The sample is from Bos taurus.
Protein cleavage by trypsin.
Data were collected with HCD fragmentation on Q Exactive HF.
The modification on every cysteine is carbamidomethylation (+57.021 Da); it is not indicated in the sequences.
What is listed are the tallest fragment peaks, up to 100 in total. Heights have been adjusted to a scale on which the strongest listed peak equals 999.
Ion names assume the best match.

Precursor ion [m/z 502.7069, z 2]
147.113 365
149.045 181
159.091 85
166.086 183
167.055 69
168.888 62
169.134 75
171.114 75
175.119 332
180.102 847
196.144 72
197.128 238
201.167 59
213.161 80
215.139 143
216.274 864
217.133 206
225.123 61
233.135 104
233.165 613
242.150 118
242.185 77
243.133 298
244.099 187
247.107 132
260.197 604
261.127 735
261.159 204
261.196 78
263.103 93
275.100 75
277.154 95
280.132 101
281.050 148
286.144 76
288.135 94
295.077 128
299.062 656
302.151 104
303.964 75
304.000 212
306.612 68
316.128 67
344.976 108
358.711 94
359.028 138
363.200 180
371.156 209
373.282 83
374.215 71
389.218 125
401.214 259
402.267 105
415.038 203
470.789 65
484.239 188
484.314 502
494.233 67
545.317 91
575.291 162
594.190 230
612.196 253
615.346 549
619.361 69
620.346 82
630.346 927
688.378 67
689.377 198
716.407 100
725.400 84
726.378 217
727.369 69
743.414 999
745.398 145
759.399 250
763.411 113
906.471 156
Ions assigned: 612.196 = b5, 594.190 = b5-H2O, 166.086 = y1, 295.077 = b2, 280.132 = y2, 263.103 = y2-NH3
Leading candidate: M(+15.99)M(+15.99)SETLNF (90%)
Modified residues: oxidation on M1 and oxidation on M2 | Precursor error: +0.2 ppm | Intensity explained: 6% | Bonds covered: 4 of 7 | Observed mass: 1003.399 Da | Residues the ladder does not order: S3-T5